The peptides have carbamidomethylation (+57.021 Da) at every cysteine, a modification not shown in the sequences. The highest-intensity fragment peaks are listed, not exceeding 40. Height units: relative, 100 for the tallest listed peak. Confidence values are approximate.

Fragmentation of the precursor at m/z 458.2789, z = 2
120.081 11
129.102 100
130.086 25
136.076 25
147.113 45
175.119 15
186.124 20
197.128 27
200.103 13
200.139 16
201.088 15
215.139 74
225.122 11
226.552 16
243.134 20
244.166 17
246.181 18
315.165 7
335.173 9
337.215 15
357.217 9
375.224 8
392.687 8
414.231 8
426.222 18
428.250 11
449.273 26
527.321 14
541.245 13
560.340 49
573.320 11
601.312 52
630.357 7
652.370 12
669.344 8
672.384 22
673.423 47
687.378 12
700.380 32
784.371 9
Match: ELLGKEVK
Posterior probability: 99%
Cleavages seen: 5 of 7
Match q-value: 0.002
Protein: Phosphoglycerate kinase (pgk, H9UA74)
Protein positions: 82-89
Observed mass: 914.543 Da
Ion assignments: y1+ = 147.113, y2+ = 246.181, y3+ = 375.224, y5+ = 560.340, y6+ = 673.423, y6++ = 337.215, b2+ = 243.134, y1-H2O+ = 129.102, y1-NH3+ = 130.086, y3-H2O+ = 357.217, b2-H2O+ = 225.122, b6-H2O+ = 652.370, a2+ = 215.139, precursor-H2O++ = 449.273, GK internal = 186.124, GKE internal = 315.165, LGKE internal = 428.250

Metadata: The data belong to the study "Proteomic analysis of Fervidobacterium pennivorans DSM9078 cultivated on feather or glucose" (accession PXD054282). This sample is of Fervidobacterium pennivorans DSM 9078 origin. Experimental condition: strain: DSM 9078; genome: CP003260. Proteins were cut into peptides with trypsin. Mass spectrometer used: Orbitrap Exploris 480.